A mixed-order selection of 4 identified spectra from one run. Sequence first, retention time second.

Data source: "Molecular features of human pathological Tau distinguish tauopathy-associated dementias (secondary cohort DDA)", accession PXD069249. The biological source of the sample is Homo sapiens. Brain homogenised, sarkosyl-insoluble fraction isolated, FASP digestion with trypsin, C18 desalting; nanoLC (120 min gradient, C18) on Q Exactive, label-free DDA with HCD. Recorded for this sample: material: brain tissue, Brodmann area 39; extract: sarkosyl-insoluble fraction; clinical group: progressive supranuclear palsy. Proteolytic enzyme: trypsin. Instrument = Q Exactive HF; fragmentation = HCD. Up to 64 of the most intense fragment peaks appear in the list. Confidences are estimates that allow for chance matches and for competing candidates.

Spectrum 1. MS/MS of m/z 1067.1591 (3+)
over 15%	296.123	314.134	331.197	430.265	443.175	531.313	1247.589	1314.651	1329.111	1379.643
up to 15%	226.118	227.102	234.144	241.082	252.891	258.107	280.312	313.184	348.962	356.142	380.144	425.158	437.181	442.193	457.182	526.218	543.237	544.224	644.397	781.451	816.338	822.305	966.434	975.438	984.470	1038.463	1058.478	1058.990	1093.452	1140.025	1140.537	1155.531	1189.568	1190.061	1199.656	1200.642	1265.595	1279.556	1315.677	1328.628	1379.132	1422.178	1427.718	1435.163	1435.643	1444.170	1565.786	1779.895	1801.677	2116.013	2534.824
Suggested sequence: SPQ(+0.98)ETYDVYC(+71.04)YVDHLDGDVFHLTVPSK
Posterior probability: 90%
Runners-up: none in contention
Peak labels: internal PQ(+0.98) = 227.102, y2 = 234.144, b3-H2O = 296.123, y3-H2O = 313.184, b3 = 314.134, y3 = 331.197, internal PQ(+0.98)E = 356.142, internal TYD = 380.144, y4 = 430.265, internal VYC(+71.04) = 437.181, b4 = 443.175, b5-H2O = 526.218, y5 = 531.313, b5 = 544.224, y6 = 644.397, y7 = 781.451, b7 = 822.305, y19++ = 1140.025, y20++ = 1189.568, y20++ iso1 = 1190.061, y11 = 1199.656, y12 = 1314.651, y22++ = 1328.628, y23++ = 1379.132, y23++ iso1 = 1379.643, b24++ = 1435.163, y18 = 2116.013
Retention time: 118.3 min

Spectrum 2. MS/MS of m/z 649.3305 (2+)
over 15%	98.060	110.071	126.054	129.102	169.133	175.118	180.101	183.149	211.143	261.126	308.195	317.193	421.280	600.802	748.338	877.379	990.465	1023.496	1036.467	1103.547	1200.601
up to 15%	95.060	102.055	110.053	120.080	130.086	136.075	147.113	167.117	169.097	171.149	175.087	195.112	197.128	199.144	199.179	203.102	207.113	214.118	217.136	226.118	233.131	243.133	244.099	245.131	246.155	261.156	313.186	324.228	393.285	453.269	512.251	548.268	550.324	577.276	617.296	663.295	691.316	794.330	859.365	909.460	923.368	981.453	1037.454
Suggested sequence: PPIIEGNMEAAR
Posterior probability: 99%
Runners-up: none in contention
Peak labels: imm. E = 102.055, a2 = 167.117, y1 = 175.118, internal PI-CO = 183.149, b2 = 195.112, internal PI = 211.143, internal IE = 243.133, y2 = 246.155, b3 = 308.195, y3 = 317.193, internal PII = 324.228, a4 = 393.285, b4 = 421.280, internal PIIE = 453.269, b5 = 550.324, y5 = 577.276, y11++ = 600.802, y6 = 691.316, y7 = 748.338, y8-H2O = 859.365, y8 = 877.379, y9 = 990.465, y10 = 1103.547, y11 = 1200.601
Retention time: 46.8 min

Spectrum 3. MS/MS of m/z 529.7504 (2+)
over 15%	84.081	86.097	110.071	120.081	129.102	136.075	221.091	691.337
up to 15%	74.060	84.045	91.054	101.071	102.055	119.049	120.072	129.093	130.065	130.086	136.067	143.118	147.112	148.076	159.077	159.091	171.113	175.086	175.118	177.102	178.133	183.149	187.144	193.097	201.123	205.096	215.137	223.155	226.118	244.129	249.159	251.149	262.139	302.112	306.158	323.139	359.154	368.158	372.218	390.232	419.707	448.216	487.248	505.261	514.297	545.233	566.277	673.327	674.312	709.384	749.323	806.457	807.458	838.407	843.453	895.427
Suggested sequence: YGFWDKDK
Posterior probability: 99%
Runners-up: none in contention
Peak labels: imm. K-NH3 = 84.081, imm. F = 120.081, y1-H2O = 129.102, y1-NH3 = 130.086, imm. Y = 136.075, y1 = 147.112, imm. W = 159.091, internal GF-CO = 177.102, a2 = 193.097, internal GF = 205.096, b2 = 221.091, y2-H2O = 244.129, y2 = 262.139, internal WD = 302.112, internal DKD = 359.154, b3 = 368.158, y3-H2O = 372.218, y3 = 390.232, y6++ = 419.707, y7++ = 448.216, y4-H2O = 487.248, y4 = 505.261, internal WDKD = 545.233, y5-H2O = 673.327, y5-NH3 = 674.312, y5 = 691.337, y6 = 838.407, y7 = 895.427
Retention time: 46.9 min

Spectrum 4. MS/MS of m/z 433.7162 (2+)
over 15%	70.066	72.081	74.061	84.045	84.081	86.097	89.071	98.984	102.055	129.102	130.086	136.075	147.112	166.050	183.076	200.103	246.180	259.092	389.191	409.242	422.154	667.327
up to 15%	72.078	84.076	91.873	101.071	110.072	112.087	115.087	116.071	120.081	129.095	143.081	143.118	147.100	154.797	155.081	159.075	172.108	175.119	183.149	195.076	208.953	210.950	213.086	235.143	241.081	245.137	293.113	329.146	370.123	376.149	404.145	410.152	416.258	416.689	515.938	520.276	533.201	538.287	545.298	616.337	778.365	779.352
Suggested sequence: AQEEYVK
Posterior probability: 98%
Runners-up: none in contention
Peak labels: imm. V = 72.081, imm. E-H2O = 84.045, imm. K-NH3 = 84.081, imm. Q = 101.071, imm. E = 102.055, y1-H2O = 129.102, y1-NH3 = 130.086, imm. Y = 136.075, y1 = 147.112, a2 = 172.108, b2-NH3 = 183.076, b2 = 200.103, internal EE-H2O = 241.081, y2 = 246.180, internal EE = 259.092, internal EY = 293.113, b3 = 329.146, y6-H2O++ = 389.191, internal EEY-H2O = 404.145, y3 = 409.242, internal EEY = 422.154, y4-H2O = 520.276, y4 = 538.287, y5 = 667.327, y6-NH3 = 778.365
Retention time: 11.7 min